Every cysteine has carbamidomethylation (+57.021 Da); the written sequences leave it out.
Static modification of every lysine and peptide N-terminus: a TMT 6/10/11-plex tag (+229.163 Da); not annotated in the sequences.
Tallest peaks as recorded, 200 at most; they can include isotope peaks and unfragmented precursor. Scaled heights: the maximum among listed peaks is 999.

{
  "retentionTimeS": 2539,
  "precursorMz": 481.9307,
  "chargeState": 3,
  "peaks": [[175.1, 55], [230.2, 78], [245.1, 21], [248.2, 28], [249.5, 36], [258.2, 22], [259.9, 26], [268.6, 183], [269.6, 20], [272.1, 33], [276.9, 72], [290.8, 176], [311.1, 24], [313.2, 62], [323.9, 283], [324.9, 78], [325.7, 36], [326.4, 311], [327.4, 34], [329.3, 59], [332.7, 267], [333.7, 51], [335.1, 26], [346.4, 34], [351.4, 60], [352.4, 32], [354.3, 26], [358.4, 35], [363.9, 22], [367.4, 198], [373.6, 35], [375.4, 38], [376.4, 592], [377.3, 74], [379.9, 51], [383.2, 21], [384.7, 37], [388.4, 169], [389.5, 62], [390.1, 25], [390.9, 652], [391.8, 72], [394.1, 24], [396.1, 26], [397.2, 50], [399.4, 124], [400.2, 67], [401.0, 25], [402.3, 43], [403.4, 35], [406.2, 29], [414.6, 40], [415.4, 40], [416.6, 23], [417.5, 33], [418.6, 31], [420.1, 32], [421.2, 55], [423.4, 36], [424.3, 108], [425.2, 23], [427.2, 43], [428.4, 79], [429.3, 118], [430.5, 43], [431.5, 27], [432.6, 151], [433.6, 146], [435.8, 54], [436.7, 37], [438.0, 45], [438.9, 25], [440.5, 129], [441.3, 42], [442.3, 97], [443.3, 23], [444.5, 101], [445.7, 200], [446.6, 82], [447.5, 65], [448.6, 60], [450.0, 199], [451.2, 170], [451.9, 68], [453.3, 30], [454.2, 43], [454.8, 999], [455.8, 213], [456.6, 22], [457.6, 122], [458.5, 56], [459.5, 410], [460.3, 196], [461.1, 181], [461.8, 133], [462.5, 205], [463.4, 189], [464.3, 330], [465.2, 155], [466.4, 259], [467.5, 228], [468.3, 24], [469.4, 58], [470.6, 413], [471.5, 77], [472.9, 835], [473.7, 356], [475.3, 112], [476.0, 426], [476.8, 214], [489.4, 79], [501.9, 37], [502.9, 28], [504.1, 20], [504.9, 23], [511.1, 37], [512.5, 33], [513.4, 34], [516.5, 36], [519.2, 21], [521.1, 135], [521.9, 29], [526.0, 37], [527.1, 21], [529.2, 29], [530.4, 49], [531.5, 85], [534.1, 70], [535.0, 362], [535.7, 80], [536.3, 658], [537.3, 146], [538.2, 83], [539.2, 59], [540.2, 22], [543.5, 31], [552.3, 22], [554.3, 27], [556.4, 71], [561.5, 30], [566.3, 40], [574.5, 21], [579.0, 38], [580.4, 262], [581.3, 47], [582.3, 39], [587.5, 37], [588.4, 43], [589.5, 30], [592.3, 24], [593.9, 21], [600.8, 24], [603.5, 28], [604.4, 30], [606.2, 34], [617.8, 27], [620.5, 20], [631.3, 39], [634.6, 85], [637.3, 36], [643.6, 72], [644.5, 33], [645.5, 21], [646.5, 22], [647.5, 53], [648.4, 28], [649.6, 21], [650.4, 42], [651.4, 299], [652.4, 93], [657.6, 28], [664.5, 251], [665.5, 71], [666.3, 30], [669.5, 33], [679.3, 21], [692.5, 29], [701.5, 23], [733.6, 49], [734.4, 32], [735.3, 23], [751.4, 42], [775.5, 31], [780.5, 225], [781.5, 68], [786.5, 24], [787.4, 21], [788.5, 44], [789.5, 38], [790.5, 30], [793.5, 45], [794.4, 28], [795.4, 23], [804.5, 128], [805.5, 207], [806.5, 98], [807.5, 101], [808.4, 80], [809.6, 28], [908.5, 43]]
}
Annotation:
- 376.4: y1+ +K
- 536.3: y2+ +C
- 664.5: y3+ +Q
- 332.7: y3++
- 424.3: b2+ +HG
- 580.4: b4+ +GV
- 290.8: b4++
- 651.4: b5+ +A
- 326.4: b5++
- 780.5: b6+ +E
- 390.9: b6++
- 908.5: b7+ +Q
- 454.8: b7++
- 535.0: b8++ +C
- 476.0: precursor-H2O+++
- 377.3: y1+ isotope
- 425.2: b2+ isotope
- 537.3: y2+ isotope
- 581.3: b4+ isotope
- 652.4: b5+ isotope
- 665.5: y3+ isotope
- 781.5: b6+ isotope
Shortlist:
1) HGGVAEQCK - 0.99
Formula: C55[13C]8H104N16[15N]2O18S
Calculated mass: 1442.7706 Da
Intensity explained: 32%
Bond coverage: 6 of 8
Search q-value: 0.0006
Protein's organism: Homo sapiens
Observed mass: 1442.770 Da

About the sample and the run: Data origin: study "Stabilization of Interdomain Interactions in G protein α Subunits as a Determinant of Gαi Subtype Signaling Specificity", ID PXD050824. Organism: Homo sapiens. Proteolysis was carried out with trypsin. Mass spectrometer: Orbitrap Fusion. Fragmentation method: CID. Expect fragment mass errors of up to 0.5 m/z.